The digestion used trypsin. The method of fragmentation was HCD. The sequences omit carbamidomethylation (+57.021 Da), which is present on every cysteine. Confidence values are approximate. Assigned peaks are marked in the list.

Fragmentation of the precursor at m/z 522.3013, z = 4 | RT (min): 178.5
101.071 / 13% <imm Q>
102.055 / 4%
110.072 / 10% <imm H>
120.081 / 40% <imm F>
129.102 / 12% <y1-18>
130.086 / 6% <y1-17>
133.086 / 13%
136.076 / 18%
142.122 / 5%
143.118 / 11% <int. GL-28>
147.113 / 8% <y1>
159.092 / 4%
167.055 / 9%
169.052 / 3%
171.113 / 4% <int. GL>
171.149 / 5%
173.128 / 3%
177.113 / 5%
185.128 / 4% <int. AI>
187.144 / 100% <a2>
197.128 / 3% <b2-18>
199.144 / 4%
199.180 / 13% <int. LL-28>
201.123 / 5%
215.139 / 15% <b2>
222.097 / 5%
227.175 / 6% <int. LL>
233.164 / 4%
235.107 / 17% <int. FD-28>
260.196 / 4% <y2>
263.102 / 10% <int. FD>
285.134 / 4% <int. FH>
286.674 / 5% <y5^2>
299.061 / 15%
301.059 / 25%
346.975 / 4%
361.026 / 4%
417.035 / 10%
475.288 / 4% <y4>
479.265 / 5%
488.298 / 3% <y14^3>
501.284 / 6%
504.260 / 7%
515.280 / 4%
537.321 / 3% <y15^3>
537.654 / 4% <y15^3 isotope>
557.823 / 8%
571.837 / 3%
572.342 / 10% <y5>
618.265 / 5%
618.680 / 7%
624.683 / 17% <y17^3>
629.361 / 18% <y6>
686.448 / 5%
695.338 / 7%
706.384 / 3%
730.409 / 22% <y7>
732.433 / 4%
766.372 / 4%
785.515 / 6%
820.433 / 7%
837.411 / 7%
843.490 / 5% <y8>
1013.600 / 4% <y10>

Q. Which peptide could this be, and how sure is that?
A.
1) TIFDFHAIKGLLTGPSQLK [99%]

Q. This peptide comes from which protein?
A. Phosphoglucomutase-like protein 5 (PGM5, Q15124), residues 206 to 224.